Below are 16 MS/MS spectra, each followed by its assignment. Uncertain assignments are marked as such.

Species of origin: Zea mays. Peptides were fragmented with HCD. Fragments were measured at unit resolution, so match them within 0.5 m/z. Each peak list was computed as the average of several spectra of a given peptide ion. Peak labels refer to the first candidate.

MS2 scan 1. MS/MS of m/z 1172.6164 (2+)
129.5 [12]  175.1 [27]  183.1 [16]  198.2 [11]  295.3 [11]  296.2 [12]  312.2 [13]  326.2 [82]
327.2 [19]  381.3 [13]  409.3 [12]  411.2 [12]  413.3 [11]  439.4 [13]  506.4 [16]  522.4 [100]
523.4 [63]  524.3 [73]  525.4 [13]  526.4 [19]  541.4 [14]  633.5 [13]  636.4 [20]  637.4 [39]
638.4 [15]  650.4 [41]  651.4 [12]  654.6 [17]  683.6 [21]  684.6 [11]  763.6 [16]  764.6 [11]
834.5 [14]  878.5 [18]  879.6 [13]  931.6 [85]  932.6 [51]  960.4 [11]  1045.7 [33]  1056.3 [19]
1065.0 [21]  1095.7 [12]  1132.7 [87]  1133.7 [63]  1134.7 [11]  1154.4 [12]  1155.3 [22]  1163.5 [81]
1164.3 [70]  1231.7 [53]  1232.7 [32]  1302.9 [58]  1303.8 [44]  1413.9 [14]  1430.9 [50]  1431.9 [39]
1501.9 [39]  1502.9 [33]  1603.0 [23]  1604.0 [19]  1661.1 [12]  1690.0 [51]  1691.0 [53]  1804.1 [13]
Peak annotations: 175.1 is y1 +R; 312.2 is y2 +H; 522.4 is y4 +PL; 650.4 is y5 +Q; 763.6 is y6 +L; 834.5 is y7 +A; 931.6 is y8 +P; 1045.7 is y9 +N; 1132.7 is y10 +S; 1231.7 is y11 +V; 1302.9 is y12 +A; 1431.9 is y13 +Q(+0.98); 1502.9 is y14 +A; 1604.0 is y15 +T; 1691.0 is y16 +S; 1804.1 is y17 +I; 960.4 is y18 2+ +D; 1065.0 is y20 2+ +PI; 541.4 is b5; 654.6 is b6 +I; 633.5 is y5-NH3; 1056.3 is y20-H2O 2+; 198.2 is b2-H2O; 296.2 is b3-NH3; 409.3 is b4-NH3; 524.3 is b5-NH3; 636.4 is b6-H2O; 637.4 is b6-NH3; 1095.7 is b11-H2O; 295.3 is b3-H2O or y2-NH3; 1413.9 is b14 or y13-H2O; 1163.5 is precursor-H2O 2+; 525.4 is b5-NH3 isotope; 638.4 is b6-NH3 isotope; 651.4 is y5 isotope; 932.6 is y8 isotope; 1133.7 is y10 isotope; 1232.7 is y11 isotope; 1303.8 is y12 isotope
Sequence: QSPIDISTAQ(+0.98)AVSNPALQPLHR
Estimated confidence: fair
Alternatives: QSPIDISTAQAVSN(+0.98)PALQPLHR [speculative]

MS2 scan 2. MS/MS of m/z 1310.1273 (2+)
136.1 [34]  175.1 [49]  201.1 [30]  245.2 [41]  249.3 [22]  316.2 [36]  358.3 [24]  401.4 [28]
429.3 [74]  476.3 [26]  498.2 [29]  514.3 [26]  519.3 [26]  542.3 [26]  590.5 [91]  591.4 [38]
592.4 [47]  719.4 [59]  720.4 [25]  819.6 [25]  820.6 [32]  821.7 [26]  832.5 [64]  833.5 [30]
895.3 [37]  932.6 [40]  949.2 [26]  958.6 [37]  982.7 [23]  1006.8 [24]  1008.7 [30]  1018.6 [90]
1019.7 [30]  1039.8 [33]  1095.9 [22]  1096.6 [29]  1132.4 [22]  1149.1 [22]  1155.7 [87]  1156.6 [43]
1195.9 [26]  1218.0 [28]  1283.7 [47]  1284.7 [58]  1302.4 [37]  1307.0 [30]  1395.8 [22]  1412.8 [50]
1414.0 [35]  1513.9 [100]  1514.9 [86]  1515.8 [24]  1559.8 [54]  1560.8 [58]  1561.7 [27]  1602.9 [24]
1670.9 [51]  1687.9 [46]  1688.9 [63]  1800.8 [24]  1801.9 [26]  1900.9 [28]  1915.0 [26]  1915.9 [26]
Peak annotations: 175.1 is y1 +R; 519.3 is y4 +QTD; 590.5 is y5 +A; 719.4 is y6 +E; 832.5 is y7 +L; 1018.6 is y8 +W; 1155.7 is y9 +H; 1283.7 is y10 +Q; 1412.8 is y11 +E; 1559.8 is y12 +F; 1687.9 is y13 +Q; 1800.8 is y14 +I; 1915.0 is y15 +N; 1039.8 is y16 2+ +Y; 358.3 is b3 +LDE; 429.3 is b4 +A; 542.3 is b5 +L; 819.6 is b7 +YN; 932.6 is b8 +I; 1900.9 is b15; 1395.8 is y11-NH3; 949.2 is y15-H2O 2+; 201.1 is a2; 401.4 is a4; 514.3 is a5; 136.1 is Y immonium; 591.4 is y5 isotope; 720.4 is y6 isotope; 833.5 is y7 isotope; 1019.7 is y8 isotope; 1156.6 is y9 isotope; 1414.0 is y11 isotope; 1560.8 is y12 isotope; 1801.9 is y14 isotope; 1915.9 is y15 isotope
Sequence: LDEALYNIQFEQHWLEAQTDR
Estimated confidence: firm
Alternatives: -
Elemental formula: C117H171N31O38

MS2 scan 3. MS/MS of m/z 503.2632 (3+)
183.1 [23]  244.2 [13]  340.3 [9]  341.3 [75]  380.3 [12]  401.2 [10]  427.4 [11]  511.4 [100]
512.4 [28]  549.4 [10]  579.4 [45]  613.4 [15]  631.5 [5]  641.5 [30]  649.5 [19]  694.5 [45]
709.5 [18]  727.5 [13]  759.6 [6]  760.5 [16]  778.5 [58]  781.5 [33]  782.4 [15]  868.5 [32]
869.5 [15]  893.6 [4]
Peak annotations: 579.4 is y5; 694.5 is y6 +D; 781.5 is y7 +S; 868.5 is y8 +S; 341.3 is b3 +RAL; 511.4 is b5 +LG; 727.5 is b7 +ES; 244.2 is y2-H2O; 709.5 is b7-H2O; 512.4 is b5 isotope; 782.4 is y7 isotope; 869.5 is y8 isotope
Sequence: RALLGESSDFVADK
Estimated confidence: good
Alternatives: -
Elemental formula: C65H106N18O23

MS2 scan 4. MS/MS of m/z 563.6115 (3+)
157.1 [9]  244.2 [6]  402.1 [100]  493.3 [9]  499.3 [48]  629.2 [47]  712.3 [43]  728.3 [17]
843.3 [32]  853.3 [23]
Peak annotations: 402.1 is b4; 499.3 is b5 +P; 728.3 is b7 +QT; 843.3 is b8 +D; 629.2 is y7-NH3
Sequence: RASSPQTDAEQGGGSLK
Estimated confidence: good
Alternatives: -
Elemental formula: C67H113N23O28

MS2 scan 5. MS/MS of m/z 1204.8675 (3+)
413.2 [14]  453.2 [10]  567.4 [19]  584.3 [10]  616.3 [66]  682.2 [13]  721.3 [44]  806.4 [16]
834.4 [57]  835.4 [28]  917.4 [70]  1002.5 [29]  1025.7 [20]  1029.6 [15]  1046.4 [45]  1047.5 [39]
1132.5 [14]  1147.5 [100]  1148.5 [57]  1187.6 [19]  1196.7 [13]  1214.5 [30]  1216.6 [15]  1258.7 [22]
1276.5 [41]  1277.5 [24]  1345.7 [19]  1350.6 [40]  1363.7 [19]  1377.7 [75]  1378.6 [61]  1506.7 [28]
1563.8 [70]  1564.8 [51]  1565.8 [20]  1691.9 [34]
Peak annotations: 616.3 is y6; 917.4 is y9 +TEA; 1046.4 is y10 +E; 1147.5 is y11 +T; 1276.5 is y12 +E; 1377.7 is y13 +T; 1506.7 is y14 +E; 584.3 is b6; 721.3 is b7 +H; 834.4 is b8 +L; 1002.5 is b10 +PA; 682.2 is b13 2+ +QTM; 1025.7 is b20 2+; 413.2 is y4-NH3; 1345.7 is b13-NH3; 806.4 is a8; 1563.8 is b30 2+ or y15; 835.4 is b8 isotope; 1148.5 is y11 isotope; 1277.5 is y12 isotope; 1378.6 is y13 isotope
Sequence: QADVVAHLPAQTMADDEEGAGETETETEAEGSPAR
Estimated confidence: good
Alternatives: -
Elemental formula: C146H230N42O63S

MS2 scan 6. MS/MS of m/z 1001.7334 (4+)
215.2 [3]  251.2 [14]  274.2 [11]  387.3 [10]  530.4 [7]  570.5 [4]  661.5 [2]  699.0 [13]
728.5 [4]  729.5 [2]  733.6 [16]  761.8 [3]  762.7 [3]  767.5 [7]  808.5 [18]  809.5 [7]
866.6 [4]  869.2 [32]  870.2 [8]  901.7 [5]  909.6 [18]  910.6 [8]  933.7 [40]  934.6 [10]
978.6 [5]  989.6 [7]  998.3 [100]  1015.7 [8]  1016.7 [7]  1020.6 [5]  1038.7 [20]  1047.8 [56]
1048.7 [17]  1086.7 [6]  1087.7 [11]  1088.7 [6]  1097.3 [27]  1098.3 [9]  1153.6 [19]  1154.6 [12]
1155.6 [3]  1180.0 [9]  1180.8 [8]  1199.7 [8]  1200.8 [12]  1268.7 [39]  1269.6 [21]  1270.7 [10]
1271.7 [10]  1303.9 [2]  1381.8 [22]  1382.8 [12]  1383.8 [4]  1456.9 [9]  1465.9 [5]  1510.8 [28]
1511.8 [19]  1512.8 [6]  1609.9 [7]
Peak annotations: 274.2 is y2 +VR; 387.3 is y3 +I; 808.5 is y6 +YEE; 909.6 is y7 +T; 1038.7 is y8 +E; 1153.6 is y9 +D; 1268.7 is y10 +D; 1381.8 is y11 +I; 1510.8 is y12 +E; 1609.9 is y13 +V; 1456.9 is y25 2+; 251.2 is b2 +LH; 728.5 is b6; 978.6 is b8 +HL; 1465.9 is b12; 733.6 is b12 2+; 869.2 is b15 2+ +GDV; 933.7 is b16 2+ +E; 998.3 is b17 2+ +E; 1047.8 is b18 2+ +V; 699.0 is b18 3+; 1097.3 is b19 2+ +V; 1020.6 is y8-H2O; 809.5 is y6 isotope; 910.6 is y7 isotope; 1154.6 is y9 isotope; 1269.6 is y10 isotope; 1382.8 is y11 isotope; 1511.8 is y12 isotope
Sequence: LHAYDQHLNM(+15.99)ILGDVEEVVTTVEIDDETYEEIVR
Estimated confidence: firm
Alternatives: -
Elemental formula: C174H271N43O63S

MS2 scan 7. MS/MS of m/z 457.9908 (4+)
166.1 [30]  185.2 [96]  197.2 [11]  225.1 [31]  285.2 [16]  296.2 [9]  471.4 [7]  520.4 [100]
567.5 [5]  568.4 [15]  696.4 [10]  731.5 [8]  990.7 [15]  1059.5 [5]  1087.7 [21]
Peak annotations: 520.4 is y4; 990.7 is y8; 1087.7 is y9 +P; 185.2 is a2
Sequence: LVM(+15.99)ASHSPSVFHPYIK
Estimated confidence: tentative
Alternatives: -

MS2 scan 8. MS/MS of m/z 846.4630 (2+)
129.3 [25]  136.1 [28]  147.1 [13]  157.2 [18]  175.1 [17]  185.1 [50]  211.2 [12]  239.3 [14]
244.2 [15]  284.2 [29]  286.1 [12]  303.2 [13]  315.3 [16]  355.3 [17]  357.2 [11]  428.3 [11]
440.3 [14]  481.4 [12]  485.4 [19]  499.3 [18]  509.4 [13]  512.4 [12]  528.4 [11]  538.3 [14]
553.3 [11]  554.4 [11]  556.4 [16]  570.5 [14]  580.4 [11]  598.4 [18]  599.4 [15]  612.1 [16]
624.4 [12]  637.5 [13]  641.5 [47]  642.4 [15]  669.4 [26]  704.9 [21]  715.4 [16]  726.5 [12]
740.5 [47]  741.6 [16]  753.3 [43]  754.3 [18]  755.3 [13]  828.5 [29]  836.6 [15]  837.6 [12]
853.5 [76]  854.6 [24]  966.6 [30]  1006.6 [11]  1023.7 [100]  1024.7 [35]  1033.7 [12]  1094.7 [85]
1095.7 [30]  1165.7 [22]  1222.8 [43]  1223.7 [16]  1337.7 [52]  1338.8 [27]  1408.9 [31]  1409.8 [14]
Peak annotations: 175.1 is y1 +R; 303.2 is y3 +GA; 440.3 is y4 +H; 554.4 is y5 +N; 641.5 is y6 +S; 740.5 is y7 +V; 853.5 is y8 +I; 966.6 is y9 +I; 1023.7 is y10 +G; 512.4 is y10 2+; 1094.7 is y11 +A; 1165.7 is y12 +A; 1222.8 is y13 +G; 612.1 is y13 2+; 1337.7 is y14 +N(+0.98); 1408.9 is y15 +A; 704.9 is y15 2+; 185.1 is b2 +LA; 284.2 is b3 +V; 355.3 is b4 +A; 598.4 is b7 +N(+0.98)GA; 669.4 is b8 +A; 726.5 is b9 +G; 624.4 is y6-NH3; 1006.6 is y10-NH3; 509.4 is b6-H2O; 580.4 is b7-H2O; 1033.7 is b12-H2O; 499.3 is a6; 570.5 is a7; 157.2 is a2 or y1-H2O; 642.4 is y6 isotope; 741.6 is y7 isotope; 854.6 is y8 isotope; 1024.7 is y10 isotope; 1095.7 is y11 isotope; 1223.7 is y13 isotope; 1338.8 is y14 isotope; 1409.8 is y15 isotope
Sequence: LAVAN(+0.98)GAAGIIVSNHGAR
Estimated confidence: firm
Alternatives: -
Elemental formula: C72H122N24O23 | Protein match: Glycolate oxidase 1 (GO1, A0A3L6E0R4) | Protein's organism: Zea mays

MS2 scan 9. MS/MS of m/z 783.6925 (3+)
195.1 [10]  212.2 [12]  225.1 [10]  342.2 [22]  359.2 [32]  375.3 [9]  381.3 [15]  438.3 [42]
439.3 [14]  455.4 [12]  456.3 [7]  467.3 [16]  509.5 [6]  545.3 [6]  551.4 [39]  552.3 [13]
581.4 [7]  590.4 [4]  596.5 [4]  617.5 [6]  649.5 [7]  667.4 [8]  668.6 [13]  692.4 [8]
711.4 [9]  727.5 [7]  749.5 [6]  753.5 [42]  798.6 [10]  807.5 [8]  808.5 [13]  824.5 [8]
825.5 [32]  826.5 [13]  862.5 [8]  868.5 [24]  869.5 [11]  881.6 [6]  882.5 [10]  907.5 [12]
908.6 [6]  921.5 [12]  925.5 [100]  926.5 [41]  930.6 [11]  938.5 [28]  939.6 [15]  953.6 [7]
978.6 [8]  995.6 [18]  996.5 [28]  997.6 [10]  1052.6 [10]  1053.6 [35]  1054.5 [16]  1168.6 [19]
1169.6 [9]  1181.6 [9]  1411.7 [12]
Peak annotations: 381.3 is y3 +FSK; 438.3 is y4 +G; 551.4 is y5 +L; 753.5 is y7 +SD; 868.5 is y8 +D; 925.5 is y9 +G; 996.5 is y10 +A; 1053.6 is y11 +G; 1168.6 is y12 +D; 1411.7 is y15 +GGE; 212.2 is b2 +NP; 359.2 is b3 +F; 825.5 is b7; 938.5 is b8 +I; 995.6 is b9 +G; 1052.6 is b10 +G; 1181.6 is b11 +E; 907.5 is y9-H2O; 930.6 is y19-H2O 2+; 195.1 is b2-NH3; 342.2 is b3-NH3; 807.5 is b7-H2O; 808.5 is b7-NH3; 921.5 is b8-NH3; 978.6 is b9-NH3 or y10-H2O; 439.3 is y4 isotope; 552.3 is y5 isotope; 826.5 is b7 isotope; 869.5 is y8 isotope; 908.6 is y9-H2O isotope; 926.5 is y9 isotope; 997.6 is y10 isotope; 1054.5 is y11 isotope; 1169.6 is y12 isotope
Sequence: NPFLSHEIGGEDGAGDSDLGFSK
Estimated confidence: firm
Alternatives: -
Elemental formula: C101H149N27O38

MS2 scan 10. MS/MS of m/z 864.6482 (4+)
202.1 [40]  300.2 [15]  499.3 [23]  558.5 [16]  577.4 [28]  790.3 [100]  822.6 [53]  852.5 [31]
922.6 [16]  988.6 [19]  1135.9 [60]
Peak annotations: 499.3 is y4; 558.5 is y9 2+; 822.6 is y13 2+; 202.1 is b2 +NS; 577.4 is b11-H2O 2+
Sequence: NSYVVPHSESADQVAIDIDYHHNMYASHQK
Estimated confidence: tentative
Alternatives: -

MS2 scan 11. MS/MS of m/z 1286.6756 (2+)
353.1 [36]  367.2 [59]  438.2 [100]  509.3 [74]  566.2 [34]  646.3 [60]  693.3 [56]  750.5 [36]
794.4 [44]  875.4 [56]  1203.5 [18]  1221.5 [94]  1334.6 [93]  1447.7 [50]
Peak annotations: 646.3 is y6; 875.4 is y8 +ND; 1221.5 is y11 +NTM; 1334.6 is y12 +L; 1447.7 is y13 +L; 693.3 is b7; 750.5 is b8 +G; 1203.5 is y11-H2O
Sequence: LAPLVQAGLDFLLNTMNDANSQVK
Estimated confidence: good
Alternatives: -
Elemental formula: C113H186N30O36S

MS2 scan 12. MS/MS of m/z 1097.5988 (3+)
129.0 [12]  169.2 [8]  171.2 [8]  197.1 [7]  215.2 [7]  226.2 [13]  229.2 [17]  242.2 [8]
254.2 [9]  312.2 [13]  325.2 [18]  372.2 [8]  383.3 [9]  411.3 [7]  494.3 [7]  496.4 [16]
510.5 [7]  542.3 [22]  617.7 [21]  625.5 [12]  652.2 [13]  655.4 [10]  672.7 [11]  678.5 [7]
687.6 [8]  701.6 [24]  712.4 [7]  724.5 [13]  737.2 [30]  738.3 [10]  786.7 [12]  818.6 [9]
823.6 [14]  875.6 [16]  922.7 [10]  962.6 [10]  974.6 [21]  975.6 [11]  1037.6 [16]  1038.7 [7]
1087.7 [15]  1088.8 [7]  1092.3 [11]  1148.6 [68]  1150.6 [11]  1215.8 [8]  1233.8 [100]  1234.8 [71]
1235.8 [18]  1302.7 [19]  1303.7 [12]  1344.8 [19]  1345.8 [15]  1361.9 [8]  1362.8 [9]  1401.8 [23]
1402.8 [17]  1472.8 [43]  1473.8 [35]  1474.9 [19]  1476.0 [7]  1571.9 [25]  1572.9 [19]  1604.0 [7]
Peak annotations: 496.4 is y4; 625.5 is y5 +E; 724.5 is y6 +V; 823.6 is y7 +V; 922.7 is y8 +V; 1037.6 is y9 +D; 1233.8 is y11 +PV; 617.7 is y11 2+; 1361.9 is y12 +Q; 1604.0 is y14 +EL; 1215.8 is y11-H2O; 1344.8 is y12-NH3; 372.2 is b3-NH3; 542.3 is b5-NH3; 655.4 is b6-NH3; 712.4 is b7-NH3; 1148.6 is b11-NH3; 1302.7 is b13-NH3; 1401.8 is b14-NH3; 962.6 is b9-NH3 or y28-H2O 3+; 1038.7 is y9 isotope; 1303.7 is b13-NH3 isotope; 1345.8 is y12-NH3 isotope; 1402.8 is b14-NH3 isotope
Sequence: QMELGLGIHGEPGVAVVELQPVDVVVEHVLK
Estimated confidence: good
Alternatives: -
Elemental formula: C148H244N38O44S

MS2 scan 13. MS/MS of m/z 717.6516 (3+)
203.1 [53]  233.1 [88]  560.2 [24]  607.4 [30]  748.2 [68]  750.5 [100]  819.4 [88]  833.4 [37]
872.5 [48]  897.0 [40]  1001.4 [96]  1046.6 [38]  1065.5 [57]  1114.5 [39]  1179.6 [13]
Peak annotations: 748.2 is y6; 1065.5 is y9 +GM(+15.99)I; 750.5 is y13 2+; 872.5 is y15 2+ +ED
Sequence: M(+15.99)M(+15.99)LEDPSHLGM(+15.99)ISLEEDR
Estimated confidence: tentative
Alternatives: -

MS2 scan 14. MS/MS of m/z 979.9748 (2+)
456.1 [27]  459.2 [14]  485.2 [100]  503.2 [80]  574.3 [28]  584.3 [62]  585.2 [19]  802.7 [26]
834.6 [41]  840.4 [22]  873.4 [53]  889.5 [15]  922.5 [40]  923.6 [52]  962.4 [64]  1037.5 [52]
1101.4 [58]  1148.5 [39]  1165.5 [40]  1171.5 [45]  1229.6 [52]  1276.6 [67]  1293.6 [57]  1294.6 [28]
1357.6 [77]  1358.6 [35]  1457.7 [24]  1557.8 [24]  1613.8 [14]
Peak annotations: 873.4 is y8; 1101.4 is y10 +DI; 1229.6 is y11 +Q; 1357.6 is y12 +Q; 1557.8 is y14 +TV; 923.6 is y16 2+ +C(+57.02)Q; 503.2 is b4; 1457.7 is b12; 1613.8 is b14 +GV; 485.2 is b4-H2O; 584.3 is b5-H2O; 840.4 is b7-H2O; 574.3 is a5; 1358.6 is y12 isotope
Sequence: LC(+57.02)QTVQQDIM(+15.99)HSGVQAK
Estimated confidence: firm
Alternatives: -
Elemental formula: C80H135N25O28S2

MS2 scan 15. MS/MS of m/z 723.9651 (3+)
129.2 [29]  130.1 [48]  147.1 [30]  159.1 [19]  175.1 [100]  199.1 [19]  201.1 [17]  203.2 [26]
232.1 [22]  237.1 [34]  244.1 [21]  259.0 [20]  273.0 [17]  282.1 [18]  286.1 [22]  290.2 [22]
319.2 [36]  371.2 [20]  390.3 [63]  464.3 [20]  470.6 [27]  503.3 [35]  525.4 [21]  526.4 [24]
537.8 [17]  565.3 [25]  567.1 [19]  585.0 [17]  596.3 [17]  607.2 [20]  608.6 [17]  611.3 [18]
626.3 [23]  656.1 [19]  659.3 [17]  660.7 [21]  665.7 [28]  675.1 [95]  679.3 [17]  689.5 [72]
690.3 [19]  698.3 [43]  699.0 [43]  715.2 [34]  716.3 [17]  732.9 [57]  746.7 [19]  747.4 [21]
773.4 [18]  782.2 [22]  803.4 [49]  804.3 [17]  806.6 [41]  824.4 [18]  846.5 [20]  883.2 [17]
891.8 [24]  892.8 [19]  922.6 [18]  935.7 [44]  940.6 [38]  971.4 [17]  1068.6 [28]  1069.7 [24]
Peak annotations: 175.1 is y1 +R; 232.1 is y2 +G; 319.2 is y3 +S; 390.3 is y4 +A; 503.3 is y5 +I; 689.5 is y6 +W; 803.4 is y7 +N; 940.6 is y8 +H; 1068.6 is y9 +Q; 698.3 is y12 2+ +PDD; 203.2 is b2 +MA; 290.2 is b3 +S; 922.6 is y8-H2O; 806.6 is y14-H3PO4 2+; 935.7 is y17-H3PO4 2+; 159.1 is W immonium; 690.3 is y6 isotope; 804.3 is y7 isotope; 1069.7 is y9 isotope
Sequence: MASGNFS(+79.97)PDDQHNWIASGR
Estimated confidence: firm
Alternatives: -
Elemental formula: C88H129N28O33PS

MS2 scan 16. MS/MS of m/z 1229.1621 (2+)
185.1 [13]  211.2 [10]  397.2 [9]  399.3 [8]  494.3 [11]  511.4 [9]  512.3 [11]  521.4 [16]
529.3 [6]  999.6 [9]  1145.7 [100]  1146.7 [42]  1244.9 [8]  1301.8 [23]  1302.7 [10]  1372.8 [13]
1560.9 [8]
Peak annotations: 521.4 is y5; 1145.7 is y12; 1244.9 is y13 +V; 1301.8 is y14 +G; 1372.8 is y15 +A; 1560.9 is y17 +GM; 185.1 is b2 +LA; 397.2 is b4 +LV; 511.4 is b5 +N; 494.3 is b5-NH3; 1146.7 is y12 isotope; 1302.7 is y14 isotope
Sequence: LALVNVEGTGMAGVPGTANAIFGAVK
Estimated confidence: good
Alternatives: -
Elemental formula: C109H181N29O33S | Protein match: Bifunctional aspartokinase/homoserine dehydrogenase 1, chloroplastic (AKHSDH1, P49079) | Protein's organism: Zea mays